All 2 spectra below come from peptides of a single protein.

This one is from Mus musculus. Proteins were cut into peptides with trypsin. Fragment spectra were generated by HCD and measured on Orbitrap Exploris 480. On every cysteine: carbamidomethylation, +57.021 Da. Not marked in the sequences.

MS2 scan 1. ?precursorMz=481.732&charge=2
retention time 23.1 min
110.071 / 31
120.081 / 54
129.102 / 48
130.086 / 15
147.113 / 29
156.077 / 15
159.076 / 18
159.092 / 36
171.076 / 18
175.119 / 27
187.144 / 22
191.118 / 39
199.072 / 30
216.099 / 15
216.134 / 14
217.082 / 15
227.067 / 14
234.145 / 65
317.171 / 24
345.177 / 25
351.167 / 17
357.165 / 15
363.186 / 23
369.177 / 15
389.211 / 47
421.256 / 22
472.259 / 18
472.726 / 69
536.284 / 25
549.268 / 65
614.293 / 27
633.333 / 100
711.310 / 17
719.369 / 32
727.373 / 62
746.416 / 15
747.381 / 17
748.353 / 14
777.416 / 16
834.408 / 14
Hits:
1. QDGLWESK	99%
Fragment ions: 129.10 is y1-H2O, 130.09 is y1-NH3, 147.11 is y1, 159.09 is imm W, 216.10 is a2, 216.13 is y2-H2O, 227.07 is b2-NH3, 234.15 is y2, 345.18 is y3-H2O, 363.19 is y3, 472.73 is precursor-H2O++, 549.27 is y4, 711.31 is b6-H2O, 719.37 is y6, 834.41 is y7

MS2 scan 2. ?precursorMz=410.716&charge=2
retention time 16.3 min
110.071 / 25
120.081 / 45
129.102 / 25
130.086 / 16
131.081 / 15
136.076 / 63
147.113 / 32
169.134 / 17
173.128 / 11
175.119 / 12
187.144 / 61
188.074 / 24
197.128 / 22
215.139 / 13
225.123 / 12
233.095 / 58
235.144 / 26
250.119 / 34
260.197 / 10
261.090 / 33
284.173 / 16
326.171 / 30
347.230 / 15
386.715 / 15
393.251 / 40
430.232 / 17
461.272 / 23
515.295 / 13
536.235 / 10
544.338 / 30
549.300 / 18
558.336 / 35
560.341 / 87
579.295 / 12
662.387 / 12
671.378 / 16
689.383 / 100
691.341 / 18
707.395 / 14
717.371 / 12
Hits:
1. MEVNSLK	99%
Fragment ions: 129.10 is y1-H2O, 130.09 is y1-NH3, 147.11 is y1, 233.10 is a2, 260.20 is y2, 261.09 is b2, 347.23 is y3, 461.27 is y4, 560.34 is y5, 671.38 is y6-H2O, 689.38 is y6

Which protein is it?
Golgin subfamily A member 3 (Golga3, P55937).

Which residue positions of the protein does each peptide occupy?
QDGLWESK (8-15), MEVNSLK (1182-1188).

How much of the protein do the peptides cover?
Residues covered: 15; residues in the protein: 1487; coverage: 1%.